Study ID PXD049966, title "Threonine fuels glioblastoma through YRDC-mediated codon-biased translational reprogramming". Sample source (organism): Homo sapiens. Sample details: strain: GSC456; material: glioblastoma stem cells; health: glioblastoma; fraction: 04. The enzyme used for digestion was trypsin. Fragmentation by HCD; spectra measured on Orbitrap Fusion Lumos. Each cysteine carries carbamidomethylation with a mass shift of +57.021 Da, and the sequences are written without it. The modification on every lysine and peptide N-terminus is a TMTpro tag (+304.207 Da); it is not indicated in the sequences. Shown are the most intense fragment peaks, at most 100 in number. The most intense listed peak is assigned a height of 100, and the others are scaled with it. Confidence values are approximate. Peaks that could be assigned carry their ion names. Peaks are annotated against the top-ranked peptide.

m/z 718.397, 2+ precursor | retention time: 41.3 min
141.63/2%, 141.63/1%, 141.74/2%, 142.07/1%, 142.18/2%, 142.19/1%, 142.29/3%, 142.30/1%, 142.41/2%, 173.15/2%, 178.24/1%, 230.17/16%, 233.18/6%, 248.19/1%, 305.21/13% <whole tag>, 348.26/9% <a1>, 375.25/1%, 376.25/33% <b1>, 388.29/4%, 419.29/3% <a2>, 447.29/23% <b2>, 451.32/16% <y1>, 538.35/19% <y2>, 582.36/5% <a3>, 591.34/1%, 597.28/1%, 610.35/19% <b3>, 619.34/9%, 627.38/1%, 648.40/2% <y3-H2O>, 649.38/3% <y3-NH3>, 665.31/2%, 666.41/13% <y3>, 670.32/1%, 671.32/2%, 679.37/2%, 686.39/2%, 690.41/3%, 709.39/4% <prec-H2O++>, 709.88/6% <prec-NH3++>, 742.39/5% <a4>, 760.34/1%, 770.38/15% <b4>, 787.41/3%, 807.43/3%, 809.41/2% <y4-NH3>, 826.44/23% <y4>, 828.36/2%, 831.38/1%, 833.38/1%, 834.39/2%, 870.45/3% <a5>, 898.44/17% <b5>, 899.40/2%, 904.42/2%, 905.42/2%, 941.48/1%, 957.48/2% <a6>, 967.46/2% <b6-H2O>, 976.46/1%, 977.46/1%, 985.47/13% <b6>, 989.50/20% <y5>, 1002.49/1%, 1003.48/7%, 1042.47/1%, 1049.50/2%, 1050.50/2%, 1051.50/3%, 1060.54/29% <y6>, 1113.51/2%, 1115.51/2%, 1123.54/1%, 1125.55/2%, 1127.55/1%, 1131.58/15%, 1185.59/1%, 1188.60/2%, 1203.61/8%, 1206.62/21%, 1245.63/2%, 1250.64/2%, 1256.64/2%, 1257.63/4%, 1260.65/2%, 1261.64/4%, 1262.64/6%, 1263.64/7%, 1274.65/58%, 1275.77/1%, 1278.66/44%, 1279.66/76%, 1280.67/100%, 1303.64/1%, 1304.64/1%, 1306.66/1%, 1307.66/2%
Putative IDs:
1. AAYCQSK, 99%
Share of listed intensity explained: 38% | Bond coverage: 6 of 6 | Protein match: Retinol dehydrogenase 13 (RDH13, Q8NBN7) | Location: 198-204 | Precursor neutral mass: 1434.779 Da